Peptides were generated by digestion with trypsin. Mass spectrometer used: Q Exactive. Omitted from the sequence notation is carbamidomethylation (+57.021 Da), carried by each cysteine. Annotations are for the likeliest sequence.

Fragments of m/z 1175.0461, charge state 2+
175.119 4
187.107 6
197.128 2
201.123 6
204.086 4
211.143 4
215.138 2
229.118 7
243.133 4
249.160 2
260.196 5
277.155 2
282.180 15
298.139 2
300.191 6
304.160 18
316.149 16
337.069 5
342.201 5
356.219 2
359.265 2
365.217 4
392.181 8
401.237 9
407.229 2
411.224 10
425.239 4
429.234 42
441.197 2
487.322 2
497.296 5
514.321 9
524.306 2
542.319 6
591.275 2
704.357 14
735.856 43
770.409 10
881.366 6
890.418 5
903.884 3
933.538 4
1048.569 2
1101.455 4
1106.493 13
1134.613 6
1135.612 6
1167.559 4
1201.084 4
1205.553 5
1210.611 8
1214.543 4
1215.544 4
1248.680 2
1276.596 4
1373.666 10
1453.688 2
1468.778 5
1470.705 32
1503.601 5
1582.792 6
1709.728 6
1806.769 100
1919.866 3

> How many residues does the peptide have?
It contains 21 residues.

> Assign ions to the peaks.
m/z 175.119: y1
m/z 304.160: y2
m/z 591.275: y5
m/z 704.357: y6
m/z 890.418: y8
m/z 1106.493: y10
m/z 1205.553: y11
m/z 1276.596: y12
m/z 1373.666: y13
m/z 1470.705: y14
m/z 735.856: y14++
m/z 1453.688: y14-NH3
m/z 282.180: b3-H3PO4
m/z 411.224: b4-H3PO4
m/z 524.306: b5-H3PO4
m/z 298.139: internal VSE-H2O
m/z 316.149: internal VSE
m/z 342.201: internal VEI
m/z 365.217: internal PPAV

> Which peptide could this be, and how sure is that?
LS[Phospho]VEIPCPPAVSEADLATDER (90%)
Apparently also in the isolation window: IYDMDKDGYISNGELFQVLK (2+), giving y2 260.196, b2 277.155, y3 359.265, b3 392.181, y4 487.322, b7 881.366, y8 933.538, b9 1101.455, y10 1134.613, b10 1214.543